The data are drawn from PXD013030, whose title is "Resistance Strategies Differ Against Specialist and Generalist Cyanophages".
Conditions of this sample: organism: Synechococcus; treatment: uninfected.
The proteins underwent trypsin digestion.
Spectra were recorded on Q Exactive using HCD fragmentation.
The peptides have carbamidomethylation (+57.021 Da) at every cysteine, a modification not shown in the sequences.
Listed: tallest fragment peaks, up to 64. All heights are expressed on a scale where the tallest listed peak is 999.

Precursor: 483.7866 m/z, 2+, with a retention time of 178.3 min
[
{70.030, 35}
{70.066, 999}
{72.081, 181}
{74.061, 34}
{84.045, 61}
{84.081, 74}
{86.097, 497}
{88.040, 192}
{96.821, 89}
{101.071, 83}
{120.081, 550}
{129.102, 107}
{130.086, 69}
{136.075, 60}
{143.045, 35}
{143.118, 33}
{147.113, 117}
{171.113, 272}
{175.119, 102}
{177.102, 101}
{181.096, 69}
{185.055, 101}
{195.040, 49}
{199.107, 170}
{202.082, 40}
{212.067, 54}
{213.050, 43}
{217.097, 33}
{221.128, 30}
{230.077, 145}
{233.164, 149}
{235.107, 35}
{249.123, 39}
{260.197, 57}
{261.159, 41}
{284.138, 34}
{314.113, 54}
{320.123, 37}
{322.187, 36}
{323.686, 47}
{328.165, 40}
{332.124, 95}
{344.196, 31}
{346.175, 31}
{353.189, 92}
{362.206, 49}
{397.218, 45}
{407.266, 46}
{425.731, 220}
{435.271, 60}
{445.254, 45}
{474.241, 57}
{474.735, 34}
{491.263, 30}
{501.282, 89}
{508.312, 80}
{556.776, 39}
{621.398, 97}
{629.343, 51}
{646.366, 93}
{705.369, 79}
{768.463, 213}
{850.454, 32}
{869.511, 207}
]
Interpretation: PTFITFLK
Chance of being right: 0.99
Mods: none
Chemical formula: C49H75N9O11
Cleavages seen: 7 of 7
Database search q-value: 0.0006
Observed mass: 965.559 Da
Termini: one end was not made by the enzyme
Peaks accounted for: 70.066 -> immonium P; 74.061 -> immonium T; 84.081 -> immonium K-NH3; 86.097 -> immonium L/I; 120.081 -> immonium F; 129.102 -> y1-H2O; 130.086 -> y1-NH3; 147.113 -> y1; 171.113 -> a2; 181.096 -> b2-H2O; 199.107 -> b2; 221.128 -> TF-CO internal; 233.164 -> FI-CO internal; 249.123 -> TF internal; 260.197 -> y2; 261.159 -> FI internal; 328.165 -> b3-H2O; 344.196 -> TFI-H2O internal; 346.175 -> b3; 362.206 -> TFI internal; 407.266 -> y3; 508.312 -> y4; 621.398 -> y5; 768.463 -> y6; 869.511 -> y7